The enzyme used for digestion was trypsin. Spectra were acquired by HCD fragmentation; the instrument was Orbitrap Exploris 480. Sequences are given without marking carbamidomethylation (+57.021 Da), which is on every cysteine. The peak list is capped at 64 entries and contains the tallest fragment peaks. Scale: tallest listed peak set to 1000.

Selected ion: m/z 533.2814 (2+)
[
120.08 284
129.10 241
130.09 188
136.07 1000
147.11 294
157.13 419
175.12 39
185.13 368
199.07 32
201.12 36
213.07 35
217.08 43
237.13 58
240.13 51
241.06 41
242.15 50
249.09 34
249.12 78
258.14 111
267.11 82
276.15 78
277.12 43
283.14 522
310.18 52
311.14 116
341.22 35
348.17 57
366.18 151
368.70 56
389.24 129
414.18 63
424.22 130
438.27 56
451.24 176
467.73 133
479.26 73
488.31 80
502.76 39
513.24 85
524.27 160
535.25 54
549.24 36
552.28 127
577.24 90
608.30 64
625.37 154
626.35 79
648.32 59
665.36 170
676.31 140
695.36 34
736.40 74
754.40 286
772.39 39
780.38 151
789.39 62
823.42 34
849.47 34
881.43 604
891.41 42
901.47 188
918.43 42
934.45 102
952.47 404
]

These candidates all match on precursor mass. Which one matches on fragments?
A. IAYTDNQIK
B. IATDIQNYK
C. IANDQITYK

B. Matched ions (b and y): 4 for A, 9 for B and 5 for C.

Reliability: 99%
Ion assignments:
129.10 y(1)-H2O
130.09 y(1)-NH3
136.07 immonium Y
147.11 y(1)
157.13 a(2)
185.13 b(2)
199.07 int. TD-H2O
217.08 int. TD
242.15 int. IQ
310.18 y(2)
424.22 y(3)
467.73 y(8)-H2O^2+
524.27 prec-H2O^2+
535.25 y(4)-NH3
552.28 y(4)
665.36 y(5)
780.38 y(6)
881.43 y(7)
934.45 y(8)-H2O
952.47 y(8)